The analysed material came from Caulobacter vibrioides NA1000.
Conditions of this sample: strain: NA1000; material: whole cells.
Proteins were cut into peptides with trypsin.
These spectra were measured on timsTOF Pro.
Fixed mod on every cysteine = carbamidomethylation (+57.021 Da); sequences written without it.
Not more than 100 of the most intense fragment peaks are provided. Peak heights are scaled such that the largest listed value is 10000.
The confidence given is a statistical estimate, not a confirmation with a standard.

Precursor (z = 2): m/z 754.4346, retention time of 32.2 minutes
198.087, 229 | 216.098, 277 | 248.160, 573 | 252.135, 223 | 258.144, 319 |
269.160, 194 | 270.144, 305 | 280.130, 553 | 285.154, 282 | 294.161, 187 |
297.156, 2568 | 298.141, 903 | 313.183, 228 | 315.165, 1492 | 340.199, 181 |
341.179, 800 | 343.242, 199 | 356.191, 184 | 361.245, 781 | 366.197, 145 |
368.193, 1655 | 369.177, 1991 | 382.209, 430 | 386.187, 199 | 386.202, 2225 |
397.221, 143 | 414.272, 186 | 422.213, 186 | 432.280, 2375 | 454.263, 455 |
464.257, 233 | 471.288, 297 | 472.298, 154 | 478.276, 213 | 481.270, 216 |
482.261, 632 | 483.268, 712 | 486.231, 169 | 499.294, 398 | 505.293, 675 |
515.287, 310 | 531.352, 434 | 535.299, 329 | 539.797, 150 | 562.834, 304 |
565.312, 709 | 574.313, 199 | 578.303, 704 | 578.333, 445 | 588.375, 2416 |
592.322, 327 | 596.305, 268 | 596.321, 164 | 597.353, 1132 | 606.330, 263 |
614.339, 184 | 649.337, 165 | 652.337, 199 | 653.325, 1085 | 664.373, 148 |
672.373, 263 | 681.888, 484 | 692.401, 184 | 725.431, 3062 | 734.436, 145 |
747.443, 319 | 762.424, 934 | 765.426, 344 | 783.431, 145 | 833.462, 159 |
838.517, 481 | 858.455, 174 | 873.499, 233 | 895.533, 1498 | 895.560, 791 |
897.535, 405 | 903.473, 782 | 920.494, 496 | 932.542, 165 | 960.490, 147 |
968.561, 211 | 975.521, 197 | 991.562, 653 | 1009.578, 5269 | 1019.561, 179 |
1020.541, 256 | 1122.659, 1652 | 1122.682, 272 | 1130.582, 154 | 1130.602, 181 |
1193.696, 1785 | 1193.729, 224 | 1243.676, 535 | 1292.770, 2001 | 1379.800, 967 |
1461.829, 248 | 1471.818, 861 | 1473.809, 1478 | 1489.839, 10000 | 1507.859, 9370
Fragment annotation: y2 +TK = 248.16, y3 +L = 361.25, y4 +A = 432.28, y5 +V = 531.35, y6 +G = 588.38, y7 +H = 725.43, y8 +I = 838.52, y9 +G = 895.53, y10 +N = 1009.58, y10++ = 505.29, y11 +I = 1122.66, y12 +A = 1193.70, y12++ = 597.35, y13 +V = 1292.77, y14 +S = 1379.80, b2 +QS = 216.10, b3 +V = 315.17, b4 +A = 386.20, b5 +I = 499.29, b8 +NGI = 783.43, b9 +H = 920.49, b12++ +GVA = 574.31, y4-H2O = 414.27, y10-H2O = 991.56, y14-NH3++ = 681.89, b2-H2O = 198.09, b3-H2O = 297.16, b3-NH3 = 298.14, b4-H2O = 368.19, b4-NH3 = 369.18, b5-H2O = 481.27, b5-NH3 = 482.26, b6-NH3 = 596.31, b7-H2O = 652.34, b7-NH3 = 653.33, b8-H2O = 765.43, b9-NH3 = 903.47, b10-NH3 = 960.49, b12-NH3 = 1130.60, b12-H2O++ = 565.31, b13-NH3 = 1243.68, b14-H2O++ = 672.37, precursor = 1507.86, SVA internal = 258.14, ING internal = 285.15, AING internal = 356.19, NGIH internal = 422.21
Leading candidate: QSVAINGIHGVALTK
How sure: near certain, 99%
Other contenders: none
Calculated mass: 1506.8518 Da; Error: +1.9 ppm; Precursor neutral mass: 1506.855 Da; Order not fixed by the main ion series: T14-K15